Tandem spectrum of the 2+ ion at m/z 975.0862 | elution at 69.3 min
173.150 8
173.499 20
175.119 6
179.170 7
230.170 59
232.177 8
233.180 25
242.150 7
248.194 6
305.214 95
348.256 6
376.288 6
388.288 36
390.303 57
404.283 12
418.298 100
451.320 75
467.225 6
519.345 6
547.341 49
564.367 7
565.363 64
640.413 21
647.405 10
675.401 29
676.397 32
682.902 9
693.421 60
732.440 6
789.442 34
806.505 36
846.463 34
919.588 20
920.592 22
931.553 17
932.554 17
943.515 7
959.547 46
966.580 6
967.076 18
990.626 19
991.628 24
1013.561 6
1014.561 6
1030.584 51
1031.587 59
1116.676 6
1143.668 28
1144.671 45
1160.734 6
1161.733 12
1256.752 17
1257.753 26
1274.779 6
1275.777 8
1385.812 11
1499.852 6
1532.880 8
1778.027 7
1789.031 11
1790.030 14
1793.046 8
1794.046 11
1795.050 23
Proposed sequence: [TMTpro]-IEQNGLALIQNK[TMTpro]
Confidence: 0.99
Mods: a TMTpro tag on the N-terminus and a TMTpro tag on K12; Mass error: -1.2 ppm; Explained intensity: 70%
Fragment matches:
173.150 8 ?
173.499 20 ?
175.119 6 ?
179.170 7 ?
230.170 59 ?
232.177 8 ?
233.180 25 ?
242.150 7 internal IQ
248.194 6 ?
305.214 95 tag ion
348.256 6 ?
376.288 6 ?
388.288 36 ?
390.303 57 a1
404.283 12 ?
418.298 100 b1
451.320 75 y1
467.225 6 ?
519.345 6 a2
547.341 49 b2
564.367 7 ?
565.363 64 y2
640.413 21 ?
647.405 10 a3
675.401 29 b3
676.397 32 y3-NH3
682.902 9 ?
693.421 60 y3
732.440 6 ?
789.442 34 b4
806.505 36 y4
846.463 34 b5
919.588 20 y5
920.592 22 y5 13C
931.553 17 a6
932.554 17 a6 13C
943.515 7 ?
959.547 46 b6
966.580 6 prec-NH3²⁺
967.076 18 ?
990.626 19 y6
991.628 24 ?
1013.561 6 b7-NH3
1014.561 6 b7-NH3 13C
1030.584 51 b7
1031.587 59 b7 13C
1116.676 6 ?
1143.668 28 b8
1144.671 45 ?
1160.734 6 y8
1161.733 12 ?
1256.752 17 b9
1257.753 26 y9-NH3
1274.779 6 y9
1275.777 8 y9 13C
1385.812 11 y10-NH3
1499.852 6 ?
1532.880 8 ?
1778.027 7 ?
1789.031 11 ?
1790.030 14 ?
1793.046 8 ?
1794.046 11 ?
1795.050 23 ?

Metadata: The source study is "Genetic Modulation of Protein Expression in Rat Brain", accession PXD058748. The sample originates from Rattus norvegicus. Cleaved with trypsin. Which instrument and fragmentation? Orbitrap Fusion and HCD.